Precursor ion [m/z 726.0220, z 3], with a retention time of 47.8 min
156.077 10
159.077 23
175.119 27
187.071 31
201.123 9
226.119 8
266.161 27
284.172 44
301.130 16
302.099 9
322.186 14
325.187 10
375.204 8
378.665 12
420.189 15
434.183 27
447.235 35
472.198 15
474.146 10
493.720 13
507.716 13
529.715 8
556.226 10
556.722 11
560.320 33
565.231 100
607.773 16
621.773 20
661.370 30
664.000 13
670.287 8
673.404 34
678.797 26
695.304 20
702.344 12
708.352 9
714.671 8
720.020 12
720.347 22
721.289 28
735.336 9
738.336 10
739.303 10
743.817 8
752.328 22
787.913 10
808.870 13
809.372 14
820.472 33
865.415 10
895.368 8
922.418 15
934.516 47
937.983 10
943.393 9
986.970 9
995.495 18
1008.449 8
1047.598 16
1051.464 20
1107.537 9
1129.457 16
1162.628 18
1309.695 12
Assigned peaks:
y2 +HK 284.17
y3 +Y 447.24
y4 +L 560.32
y5 +L 673.40
y6 +F 820.47
y7 +N 934.52
y8 +I 1047.60
y9 +D 1162.63
y10 +F 1309.70
y12²⁺ +HQ 787.91
y15²⁺ +GDK 937.98
y16²⁺ +D 995.50
y16³⁺ 664.00
y17³⁺ +D 702.34
b2 +AD 187.07
b3 +D 302.10
b5 +GD 474.15
b7 +KH 739.30
b8²⁺ +Q 434.18
b9²⁺ +F 507.72
b10 +D 1129.46
b10²⁺ 565.23
b11²⁺ +I 621.77
b12²⁺ +N 678.80
b13²⁺ +F 752.33
b14²⁺ +L 808.87
b15²⁺ +L 865.42
y2-H2O 266.16
b7-H2O 721.29
b10-H2O²⁺ 556.23
b10-NH3²⁺ 556.72
b12-NH3²⁺ 670.29
b13-NH3²⁺ 743.82
a2 159.08
prec-H2O³⁺ 720.02
prec-NH3³⁺ 720.35
YH internal 301.13
INF internal 375.20
b14²⁺ isotope 809.37
Candidate sequences: {"ADDGDKHQFDINFLLYHK": "99%"}
Formula: C99H142N26O30 | Theoretical neutral mass: 2175.0385 Da | Error: +2.6 ppm | Bond coverage: 15 of 17 | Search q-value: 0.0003 | Protein match: Uncharacterized protein (PSYICH_LOCUS9059, A0A9P0CU43) | Residues: 9-26 | Organism: Psylliodes chrysocephalus

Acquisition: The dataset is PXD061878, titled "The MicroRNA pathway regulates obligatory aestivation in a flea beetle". The analysed material came from Psylliodes chrysocephalus. Recorded for this sample: material: whole body, adult females (pool of 4). Enzyme used for proteolysis: trypsin. Measured on Q Exactive (HCD).